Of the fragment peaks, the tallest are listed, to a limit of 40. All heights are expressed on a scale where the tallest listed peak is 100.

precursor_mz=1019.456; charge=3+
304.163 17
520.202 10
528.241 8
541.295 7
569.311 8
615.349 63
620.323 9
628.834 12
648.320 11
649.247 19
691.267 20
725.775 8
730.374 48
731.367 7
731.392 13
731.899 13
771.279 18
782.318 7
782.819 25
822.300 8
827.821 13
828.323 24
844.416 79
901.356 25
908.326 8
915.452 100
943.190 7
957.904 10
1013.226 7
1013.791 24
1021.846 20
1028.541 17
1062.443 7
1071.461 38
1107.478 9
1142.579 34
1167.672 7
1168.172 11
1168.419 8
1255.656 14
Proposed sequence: QDFEEN[+0.9840]GSMENVC[+57.0215]LFLNLANDPTIER
Est. probability: 85%
Other contenders: none of these (15%)
Modifications: deamidation on N6 and carbamidomethylation on C13
Chemical formula: C129H198N34O48S2
Theoretical neutral mass: 3055.3539 Da
Intensity explained: 56%
Bonds covered: 12 of 25
Observed mass: 3055.346 Da
Order not fixed by the main ion series: Q1-E4, N6-S8, M9-E10, N11-F15, P22-I24, E25-R26
What each peak is:
| m/z | ion |
|---|---|
| 304.163 | y2 |
| 520.202 | b4 |
| 615.349 | y5 |
| 649.247 | b5 |
| 730.374 | y6 |
| 844.416 | y7 |
| 908.326 | b8 |
| 915.452 | y8 |
| 1013.791 | precursor-NH3 3+ |
| 1028.541 | y9 |
| 1142.579 | y10 |
| 1168.419 | b10 |
| 1255.656 | y11 |

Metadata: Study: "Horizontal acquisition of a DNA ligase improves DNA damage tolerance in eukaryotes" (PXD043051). The analysed material came from Adineta vaga. Conditions of this sample: material: whole animal soluble protein extract. The digest was prepared with trypsin. Data were collected on timsTOF Pro.